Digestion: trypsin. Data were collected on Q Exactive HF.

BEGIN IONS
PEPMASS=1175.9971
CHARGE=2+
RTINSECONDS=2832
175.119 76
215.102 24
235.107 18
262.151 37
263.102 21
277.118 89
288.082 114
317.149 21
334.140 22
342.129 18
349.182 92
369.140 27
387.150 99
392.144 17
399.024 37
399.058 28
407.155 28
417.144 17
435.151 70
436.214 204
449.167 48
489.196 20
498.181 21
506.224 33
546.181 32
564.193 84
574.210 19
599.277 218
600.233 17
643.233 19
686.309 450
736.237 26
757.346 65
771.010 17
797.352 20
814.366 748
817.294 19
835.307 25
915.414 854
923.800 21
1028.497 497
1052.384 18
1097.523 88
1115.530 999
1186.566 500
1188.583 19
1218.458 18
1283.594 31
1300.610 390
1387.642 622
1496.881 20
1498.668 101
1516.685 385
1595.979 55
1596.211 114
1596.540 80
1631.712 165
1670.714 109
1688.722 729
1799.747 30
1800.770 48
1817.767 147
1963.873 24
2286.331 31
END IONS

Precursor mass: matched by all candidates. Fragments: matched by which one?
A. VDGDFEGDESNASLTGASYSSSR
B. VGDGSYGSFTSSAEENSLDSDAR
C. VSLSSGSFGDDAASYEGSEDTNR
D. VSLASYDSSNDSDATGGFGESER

A: VDGDFEGDESNASLTGASYSSSR.

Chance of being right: 0.99
Annotation: {"y1": 175.119, "b2": 215.102, "internal DF-CO": 235.107, "y2": 262.151, "internal DF": 263.102, "internal FE": 277.118, "internal DGD": 288.082, "internal FEG": 334.140, "y3": 349.182, "b4-H2O": 369.140, "b4": 387.150, "internal DFE": 392.144, "internal DGDF": 435.151, "y4": 436.214, "internal GDFE": 449.167, "y5": 599.277, "y6": 686.309, "y7": 757.346, "y8": 814.366, "b8-H2O": 817.294, "b8": 835.307, "y9": 915.414, "y10": 1028.497, "y11-H2O": 1097.523, "y11": 1115.530, "y12": 1186.566, "b12-H2O": 1218.458, "y13-NH3": 1283.594, "y13": 1300.610, "y14": 1387.642, "y15-H2O": 1498.668, "y15": 1516.685, "y16": 1631.712, "y17-H2O": 1670.714, "y17": 1688.722, "y18": 1817.767}